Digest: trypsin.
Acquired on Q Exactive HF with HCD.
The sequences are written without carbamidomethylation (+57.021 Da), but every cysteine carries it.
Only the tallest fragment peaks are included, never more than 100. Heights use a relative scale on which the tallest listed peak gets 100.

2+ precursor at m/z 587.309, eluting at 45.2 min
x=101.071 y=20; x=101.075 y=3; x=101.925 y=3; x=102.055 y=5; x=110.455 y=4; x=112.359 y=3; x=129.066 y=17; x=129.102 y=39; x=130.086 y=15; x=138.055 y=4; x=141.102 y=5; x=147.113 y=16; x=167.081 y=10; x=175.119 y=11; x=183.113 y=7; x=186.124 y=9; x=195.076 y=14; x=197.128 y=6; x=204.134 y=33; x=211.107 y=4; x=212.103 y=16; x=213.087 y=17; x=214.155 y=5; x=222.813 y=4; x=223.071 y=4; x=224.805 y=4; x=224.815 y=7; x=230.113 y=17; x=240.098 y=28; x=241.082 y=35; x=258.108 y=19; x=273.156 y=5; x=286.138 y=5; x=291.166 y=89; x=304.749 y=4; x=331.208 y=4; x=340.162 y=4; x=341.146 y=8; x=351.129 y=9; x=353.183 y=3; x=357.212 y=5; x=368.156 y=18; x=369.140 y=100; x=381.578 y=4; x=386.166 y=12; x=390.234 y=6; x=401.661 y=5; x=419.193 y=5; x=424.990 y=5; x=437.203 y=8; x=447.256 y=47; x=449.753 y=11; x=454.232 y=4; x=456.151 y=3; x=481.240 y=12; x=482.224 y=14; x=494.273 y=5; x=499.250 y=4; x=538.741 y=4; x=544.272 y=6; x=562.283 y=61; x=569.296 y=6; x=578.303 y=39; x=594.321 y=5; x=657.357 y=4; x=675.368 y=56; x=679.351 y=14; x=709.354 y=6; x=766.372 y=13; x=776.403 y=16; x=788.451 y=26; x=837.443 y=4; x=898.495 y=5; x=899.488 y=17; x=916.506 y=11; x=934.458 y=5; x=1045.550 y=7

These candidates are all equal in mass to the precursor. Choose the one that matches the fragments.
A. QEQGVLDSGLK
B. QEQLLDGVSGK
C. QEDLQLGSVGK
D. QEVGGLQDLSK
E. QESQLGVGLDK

B, i.e. QEQLLDGVSGK. Matched b and y ions stand at 6 for A, 13 for B, 7 for C, 4 for D and 4 for E.

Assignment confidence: 99%
Interpreted peaks:
a(1)+ 101.071
imm. E 102.055
y(1)-H2O+ 129.102
y(1)-NH3+ 130.086
y(1)+ 147.113
y(2)-H2O+ 186.124
y(2)+ 204.134
a(2)+ 230.113
b(2)-H2O+ 240.098
b(2)-NH3+ 241.082
b(2)+ 258.108
y(3)-H2O+ 273.156
int. LDG 286.138
y(3)+ 291.166
b(3)-H2O+ 368.156
b(3)-NH3+ 369.140
b(3)+ 386.166
y(4)+ 390.234
y(5)+ 447.256
y(9)-H2O++ 449.753
b(4)-H2O+ 481.240
b(4)-NH3+ 482.224
b(4)+ 499.250
y(6)-H2O+ 544.272
y(6)+ 562.283
p-H2O++ 578.303
b(5)-H2O+ 594.321
y(7)-H2O+ 657.357
y(7)+ 675.368
b(6)-H2O+ 709.354
b(7)-H2O+ 766.372
y(8)+ 788.451
y(9)-H2O+ 898.495
y(9)-NH3+ 899.488
y(9)+ 916.506
y(10)+ 1045.550